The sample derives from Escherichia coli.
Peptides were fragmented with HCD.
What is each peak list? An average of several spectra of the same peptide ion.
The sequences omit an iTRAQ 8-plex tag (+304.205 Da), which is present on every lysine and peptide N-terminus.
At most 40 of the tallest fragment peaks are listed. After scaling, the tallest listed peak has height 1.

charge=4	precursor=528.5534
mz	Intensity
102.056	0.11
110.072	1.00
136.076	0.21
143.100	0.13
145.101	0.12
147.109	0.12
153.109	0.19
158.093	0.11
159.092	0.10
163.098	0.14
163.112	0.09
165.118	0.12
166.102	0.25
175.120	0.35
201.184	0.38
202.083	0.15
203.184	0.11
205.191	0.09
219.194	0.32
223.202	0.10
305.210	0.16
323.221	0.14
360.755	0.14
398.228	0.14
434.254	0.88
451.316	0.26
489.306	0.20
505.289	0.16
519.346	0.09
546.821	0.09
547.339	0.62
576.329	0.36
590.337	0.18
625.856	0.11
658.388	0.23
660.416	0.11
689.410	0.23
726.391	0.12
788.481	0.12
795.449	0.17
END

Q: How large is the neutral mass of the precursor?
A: Taking the proton mass 1.00728 off the m/z and then multiplying by 4 gives 2110.184 Da.

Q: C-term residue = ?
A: R, arginine.

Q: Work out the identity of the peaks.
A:
  175.120 y1 +R
  360.755 y3(2+) +KL
  489.306 y6(2+) +AAD
  546.821 y7(2+) +D
  590.337 y8(2+) +S
  625.856 y9(2+) +A
  726.391 y11(2+) +SN
  434.254 b1 +E
  547.339 b2 +L
  660.416 b3 +I
  158.093 y1-NH3
  519.346 a2
  102.056 Imm-E
  305.210 whole tag

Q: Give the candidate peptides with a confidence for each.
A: ELISNASDAADKLR
Conf.: 0.99